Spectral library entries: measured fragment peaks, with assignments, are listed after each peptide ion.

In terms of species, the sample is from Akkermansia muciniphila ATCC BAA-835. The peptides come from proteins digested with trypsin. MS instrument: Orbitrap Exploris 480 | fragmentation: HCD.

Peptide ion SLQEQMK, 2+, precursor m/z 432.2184
(101.071, 11.7) [Q immonium]
(110.071, 1.2)
(128.107, 1.5)
(129.102, 6.0) [y1-H2O]
(130.086, 3.1) [y1-NH3]
(147.113, 8.1) [y1]
(157.133, 1.4)
(173.128, 100.0) [a2]
(175.119, 1.5)
(201.123, 12.9) [b2]
(240.098, 2.2) [QE-H2O internal]
(241.083, 2.4)
(242.149, 1.7) [LQ internal]
(258.108, 5.2) [QE internal]
(278.153, 7.2) [y2]
(306.127, 1.0)
(323.155, 6.2) [y5-H2O++]
(323.649, 1.9) [y5-NH3++]
(368.155, 3.4) [QEQ-H2O internal]
(369.140, 12.2)
(380.187, 1.3) [y6-NH3++]
(386.167, 8.1) [QEQ internal]
(388.202, 4.6) [y3-H2O]
(389.188, 7.7) [y3-NH3]
(406.213, 6.0) [y3]
(407.155, 1.2)
(499.192, 2.0)
(517.246, 6.5) [y4-H2O]
(518.232, 1.4) [y4-NH3]
(535.255, 16.7) [y4]
(627.286, 2.1)
(628.279, 2.3)
(629.258, 1.5)
(645.302, 15.1) [y5-H2O]
(646.288, 38.6) [y5-NH3]
(663.313, 43.6) [y5]
(776.396, 2.8) [y6]
(784.371, 1.0)
Confidence: 99%

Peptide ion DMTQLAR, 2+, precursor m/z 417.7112
(104.053, 5.2) [M immonium]
(120.081, 100.0)
(140.070, 5.6)
(171.076, 26.8)
(175.119, 23.8) [y1]
(185.092, 7.5)
(191.118, 68.5)
(203.104, 5.5)
(219.080, 37.4) [a2]
(219.113, 11.5)
(230.114, 5.0)
(230.635, 26.1)
(246.155, 8.4) [y2]
(247.075, 9.2) [b2]
(249.123, 8.2)
(277.121, 6.8)
(304.163, 5.2)
(331.220, 8.6)
(344.128, 9.3)
(359.239, 18.7) [y3]
(393.681, 17.6)
(402.195, 66.4)
(430.706, 25.3)
(443.715, 4.6)
(452.719, 41.9)
(460.263, 9.7)
(470.274, 5.1) [y4-NH3]
(487.300, 23.8) [y4]
(495.230, 4.5)
(499.232, 10.0)
(508.235, 49.1)
(517.240, 71.1)
(558.264, 7.7)
(588.347, 65.6) [y5]
(590.773, 20.3)
(647.284, 7.3)
(689.301, 6.8)
(785.376, 4.7)
(786.358, 13.8)
(803.382, 7.1)
Confidence: 99%

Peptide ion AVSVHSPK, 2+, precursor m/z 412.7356
(110.071, 41.6) [H immonium]
(112.087, 8.8)
(129.102, 12.9) [y1-H2O]
(143.118, 50.9) [a2]
(147.113, 6.2) [y1]
(157.109, 6.5)
(158.093, 7.2)
(171.113, 12.2) [b2]
(175.119, 17.8)
(187.144, 7.3)
(244.165, 6.2) [y2]
(275.151, 7.1)
(291.120, 7.2)
(305.177, 19.7)
(317.136, 5.8)
(320.171, 6.8)
(324.166, 6.9) [SVH internal]
(327.682, 8.1) [y6++]
(331.198, 9.1) [y3]
(335.147, 5.6)
(338.680, 9.0)
(351.687, 6.5)
(377.220, 6.7) [y7++]
(395.204, 5.7)
(403.692, 26.5)
(468.257, 9.6) [y4]
(472.288, 100.0)
(474.247, 5.6)
(475.248, 6.6)
(503.240, 13.5)
(504.242, 17.4)
(609.347, 21.3)
(610.336, 14.6)
(621.298, 5.4)
(636.347, 8.5) [y6-H2O]
(649.292, 5.9)
(650.310, 7.6)
(654.357, 53.4) [y6]
(667.306, 14.8)
(764.360, 8.5)
Confidence: 99%